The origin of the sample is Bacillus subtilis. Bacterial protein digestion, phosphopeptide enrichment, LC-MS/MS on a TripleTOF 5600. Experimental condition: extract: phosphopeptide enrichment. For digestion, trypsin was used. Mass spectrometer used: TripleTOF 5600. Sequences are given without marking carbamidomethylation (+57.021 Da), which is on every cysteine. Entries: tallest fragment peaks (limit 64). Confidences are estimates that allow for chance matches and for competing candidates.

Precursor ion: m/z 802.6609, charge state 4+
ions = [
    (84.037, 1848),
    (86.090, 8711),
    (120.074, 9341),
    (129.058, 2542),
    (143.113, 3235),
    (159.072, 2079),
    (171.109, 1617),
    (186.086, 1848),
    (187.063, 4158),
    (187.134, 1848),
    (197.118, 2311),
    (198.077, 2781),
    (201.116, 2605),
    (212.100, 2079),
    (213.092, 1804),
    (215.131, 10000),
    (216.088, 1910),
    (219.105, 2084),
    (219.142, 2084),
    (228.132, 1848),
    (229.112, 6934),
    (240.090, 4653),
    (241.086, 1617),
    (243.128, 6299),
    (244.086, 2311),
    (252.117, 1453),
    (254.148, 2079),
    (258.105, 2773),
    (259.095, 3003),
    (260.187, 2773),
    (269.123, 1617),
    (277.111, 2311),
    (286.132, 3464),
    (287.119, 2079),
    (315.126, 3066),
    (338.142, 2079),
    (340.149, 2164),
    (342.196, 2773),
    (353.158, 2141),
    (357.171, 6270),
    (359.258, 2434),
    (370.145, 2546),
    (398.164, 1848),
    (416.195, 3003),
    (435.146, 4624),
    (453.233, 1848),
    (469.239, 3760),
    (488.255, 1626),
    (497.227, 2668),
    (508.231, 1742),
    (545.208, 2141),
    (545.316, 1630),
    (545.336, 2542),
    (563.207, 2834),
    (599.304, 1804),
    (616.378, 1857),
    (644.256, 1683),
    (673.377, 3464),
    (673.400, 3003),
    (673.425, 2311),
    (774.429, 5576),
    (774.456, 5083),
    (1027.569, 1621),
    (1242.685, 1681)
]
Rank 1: EIVEQFGDDQLDAFVAGIGTGGTITGAGEVLK (confidence 60%); else something else (confidence 40%)
Measured neutral mass: 3206.614 Da
Fragment assignments: 774.429 y8, 673.377 y7, 342.196 b3, 545.336 y5, 616.378 y6, 453.233 b4-18, 599.304 b5, 1242.685 y14-18, 1027.569 y11-18